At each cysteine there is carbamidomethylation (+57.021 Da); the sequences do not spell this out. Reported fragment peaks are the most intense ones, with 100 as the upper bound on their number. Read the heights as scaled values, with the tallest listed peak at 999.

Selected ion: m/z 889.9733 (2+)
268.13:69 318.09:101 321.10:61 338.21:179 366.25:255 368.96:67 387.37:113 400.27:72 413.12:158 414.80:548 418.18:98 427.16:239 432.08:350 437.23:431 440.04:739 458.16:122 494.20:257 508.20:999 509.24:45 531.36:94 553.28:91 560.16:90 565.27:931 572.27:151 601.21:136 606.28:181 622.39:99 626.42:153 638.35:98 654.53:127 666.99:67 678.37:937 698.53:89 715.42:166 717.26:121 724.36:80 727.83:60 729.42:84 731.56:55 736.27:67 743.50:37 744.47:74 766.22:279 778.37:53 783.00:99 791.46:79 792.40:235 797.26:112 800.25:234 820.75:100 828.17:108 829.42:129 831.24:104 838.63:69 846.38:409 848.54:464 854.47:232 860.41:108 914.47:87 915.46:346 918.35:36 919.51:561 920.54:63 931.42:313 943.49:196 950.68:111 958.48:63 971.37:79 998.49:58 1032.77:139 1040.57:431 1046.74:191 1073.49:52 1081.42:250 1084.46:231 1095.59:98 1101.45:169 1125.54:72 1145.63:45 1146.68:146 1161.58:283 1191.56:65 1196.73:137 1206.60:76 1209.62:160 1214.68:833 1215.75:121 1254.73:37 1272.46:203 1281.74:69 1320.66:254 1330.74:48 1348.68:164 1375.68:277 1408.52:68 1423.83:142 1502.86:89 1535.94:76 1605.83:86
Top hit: DTNTSDLLAGLLGAVYR, 0.99
PTMs: none; Calculated monoisotopic mass: 1777.9210 Da; Matched intensity: 40%; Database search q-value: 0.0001; Order taken from the database: D1-T4, S5-D6, Y16-R17
Peaks accounted for: {"y2": 338.21, "y3": 437.23, "y4": 508.20, "y5": 565.27, "y6": 678.37, "y7": 791.46, "y8": 848.54, "y9": 919.51, "y11": 1145.63, "b4": 432.08, "b8": 860.41, "b9": 931.42, "b11": 1101.45, "b12": 1214.68, "y2-NH3": 321.10, "y13-NH3": 1330.74, "b9-NH3": 914.47, "b10-NH3": 971.37, "b11-NH3": 1084.46, "b13-NH3": 1254.73, "a6": 606.28, "a11": 1073.49, "y4 isotope": 509.24, "y9 isotope": 920.54, "b12 isotope": 1215.75}

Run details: Derived from Leishmania donovani. Mid-log promastigotes lysed in SDS/urea buffer; S-Trap trypsin digestion or short-run SDS-PAGE in-gel digestion with trypsin or chymotrypsin; C18 desalting; nanoLC (180 min gradient, C18) on LTQ-Orbitrap Velos Pro, top-20 DDA with dynamic exclusion. Peptides were produced with trypsin as the protease. Recorded on LTQ Orbitrap Velos. Expect fragment mass errors of up to 0.5 m/z.